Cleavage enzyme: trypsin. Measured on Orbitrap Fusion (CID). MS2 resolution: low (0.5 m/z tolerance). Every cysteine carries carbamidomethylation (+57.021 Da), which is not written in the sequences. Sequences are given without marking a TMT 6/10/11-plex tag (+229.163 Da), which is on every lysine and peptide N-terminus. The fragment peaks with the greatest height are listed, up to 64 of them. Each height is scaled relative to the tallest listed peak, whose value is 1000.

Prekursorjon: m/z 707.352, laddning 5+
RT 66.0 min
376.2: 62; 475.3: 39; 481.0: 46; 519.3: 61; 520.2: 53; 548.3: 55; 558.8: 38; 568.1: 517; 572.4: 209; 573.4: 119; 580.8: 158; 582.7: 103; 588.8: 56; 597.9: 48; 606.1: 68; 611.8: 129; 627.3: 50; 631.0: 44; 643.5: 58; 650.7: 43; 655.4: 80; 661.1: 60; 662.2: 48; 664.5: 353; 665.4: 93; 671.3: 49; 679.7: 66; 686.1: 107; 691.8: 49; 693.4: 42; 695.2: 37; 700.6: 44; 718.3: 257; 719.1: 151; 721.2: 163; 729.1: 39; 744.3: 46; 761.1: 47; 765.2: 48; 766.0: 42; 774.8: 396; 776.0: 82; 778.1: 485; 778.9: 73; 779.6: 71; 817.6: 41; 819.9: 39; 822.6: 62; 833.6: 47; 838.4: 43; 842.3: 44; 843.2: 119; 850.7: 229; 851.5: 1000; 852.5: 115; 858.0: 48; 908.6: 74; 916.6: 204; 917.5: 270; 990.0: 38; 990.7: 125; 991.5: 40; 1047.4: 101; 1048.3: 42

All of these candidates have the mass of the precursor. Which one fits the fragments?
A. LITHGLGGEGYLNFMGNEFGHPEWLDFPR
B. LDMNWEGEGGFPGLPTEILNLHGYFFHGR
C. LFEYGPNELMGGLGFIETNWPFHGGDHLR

The answer is A. b and y ions that find a matching peak: 19 for A, 2 for B and 3 for C.

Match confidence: 99%
Fragment matches:
mz,ion
568.1,y(14)^3
664.5,b(11)^2
721.2,b(12)^2
778.1,b(13)^2
833.6,y(6)
916.6,y(15)^2
990.0,y(16)^2
1047.4,y(17)^2